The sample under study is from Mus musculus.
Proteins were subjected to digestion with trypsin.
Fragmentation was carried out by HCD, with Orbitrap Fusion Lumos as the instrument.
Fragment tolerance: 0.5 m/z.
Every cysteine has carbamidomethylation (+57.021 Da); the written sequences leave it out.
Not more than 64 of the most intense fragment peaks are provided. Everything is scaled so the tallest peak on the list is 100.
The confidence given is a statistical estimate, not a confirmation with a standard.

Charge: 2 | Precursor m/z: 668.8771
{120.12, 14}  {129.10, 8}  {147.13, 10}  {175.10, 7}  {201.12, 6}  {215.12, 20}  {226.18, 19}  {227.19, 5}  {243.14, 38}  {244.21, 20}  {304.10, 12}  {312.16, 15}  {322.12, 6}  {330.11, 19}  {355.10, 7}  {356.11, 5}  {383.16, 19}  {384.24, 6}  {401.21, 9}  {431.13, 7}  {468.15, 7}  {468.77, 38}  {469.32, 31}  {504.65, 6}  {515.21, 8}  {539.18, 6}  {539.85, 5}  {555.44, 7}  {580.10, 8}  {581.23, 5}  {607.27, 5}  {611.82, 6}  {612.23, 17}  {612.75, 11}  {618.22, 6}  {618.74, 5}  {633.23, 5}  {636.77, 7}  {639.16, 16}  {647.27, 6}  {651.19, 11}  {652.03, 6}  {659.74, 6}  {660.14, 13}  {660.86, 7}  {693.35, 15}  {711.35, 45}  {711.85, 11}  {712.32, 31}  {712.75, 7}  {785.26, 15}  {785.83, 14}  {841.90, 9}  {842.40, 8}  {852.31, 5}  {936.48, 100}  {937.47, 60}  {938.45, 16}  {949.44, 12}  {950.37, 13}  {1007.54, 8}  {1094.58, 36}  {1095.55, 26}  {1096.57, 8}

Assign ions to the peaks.
147.13  y1
515.21  y5
711.35  y7
936.48  y9
468.77  y9^2
1007.54  y10
1094.58  y11
612.23  y12^2
243.14  b2
330.11  b3
401.21  b4
129.10  y1-H2O
226.18  y2-H2O
693.35  y7-H2O
312.16  b3-H2O
383.16  b4-H2O
215.12  a2
660.14  precursor-H2O^2
384.24  b4-H2O isotope
937.47  y9 isotope
1095.55  y11 isotope

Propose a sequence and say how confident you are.
LESAPQPVTGLPK
Confidence: 99%
Other candidates: none found

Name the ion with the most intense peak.
m/z 936.48 corresponds to y9, i.e. the last 9 residues (PQPVTGLPK), charge 1+.

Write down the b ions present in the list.
b2, b3 and b4.

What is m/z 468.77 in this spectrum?
The identity of the m/z 468.77 peak is y9^2: the last 9 residues (PQPVTGLPK), charge 2+.